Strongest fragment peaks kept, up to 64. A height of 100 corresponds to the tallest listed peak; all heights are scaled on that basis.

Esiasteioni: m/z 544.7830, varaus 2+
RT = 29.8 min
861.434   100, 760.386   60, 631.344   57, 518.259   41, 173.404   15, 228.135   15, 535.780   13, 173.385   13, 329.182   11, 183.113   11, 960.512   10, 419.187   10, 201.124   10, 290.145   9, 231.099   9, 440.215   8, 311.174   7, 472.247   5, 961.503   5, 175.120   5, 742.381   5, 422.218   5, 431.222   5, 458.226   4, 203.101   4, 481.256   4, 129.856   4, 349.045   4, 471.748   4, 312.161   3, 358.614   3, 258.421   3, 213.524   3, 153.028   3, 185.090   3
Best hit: GAVTEIVEDR, probability 99%
Monoisotopic mass: 1087.5510 Da | Mass error: +0.5 ppm | Organism: Ferrimicrobium acidiphilum
Interpreted peaks:
175.12	y1
183.11	int(VT-H2O)
201.12	int(VT)
203.10	int(TE-CO)
228.14	b3
231.10	int(TE)
290.15	y2
311.17	b4-H2O
329.18	b4
419.19	y3
422.22	y7-H2O 2+
431.22	y7 2+
440.22	b5-H2O
458.23	b5
471.75	y8-H2O 2+
472.25	y8-NH3 2+
518.26	y4
535.78	parent-H2O 2+
631.34	y5
742.38	y6-H2O
760.39	y6
861.43	y7
960.51	y8

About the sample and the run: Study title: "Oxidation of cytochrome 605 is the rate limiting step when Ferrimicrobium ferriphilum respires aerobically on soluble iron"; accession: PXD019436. The material is from Ferrimicrobium acidiphilum DSM 19497. Experimental condition: run type: fraction series; strain: DSM 19497; material: cells; fraction: basic reverse phase fraction 02. Proteolysis was carried out with trypsin. Recorded with HCD fragmentation (instrument: Orbitrap Fusion).